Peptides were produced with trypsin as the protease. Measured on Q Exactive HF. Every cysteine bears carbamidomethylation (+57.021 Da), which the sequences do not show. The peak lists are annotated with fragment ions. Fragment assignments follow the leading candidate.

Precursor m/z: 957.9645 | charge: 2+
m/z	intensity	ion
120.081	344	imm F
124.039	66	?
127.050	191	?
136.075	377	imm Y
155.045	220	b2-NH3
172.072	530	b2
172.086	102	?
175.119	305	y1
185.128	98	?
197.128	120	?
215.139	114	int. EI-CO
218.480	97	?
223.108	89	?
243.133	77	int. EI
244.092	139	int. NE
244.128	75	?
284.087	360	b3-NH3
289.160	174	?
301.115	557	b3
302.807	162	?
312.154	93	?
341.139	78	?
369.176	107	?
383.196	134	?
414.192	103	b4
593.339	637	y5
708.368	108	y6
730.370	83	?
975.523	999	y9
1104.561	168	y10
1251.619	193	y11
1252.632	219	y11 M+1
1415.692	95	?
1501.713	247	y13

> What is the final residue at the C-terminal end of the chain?
Arginine, i.e. R.

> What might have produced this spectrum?
GNEISYFEPGLDAFSLR
Confidence in the match: 99%
Also possible: none

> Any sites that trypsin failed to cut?
Zero.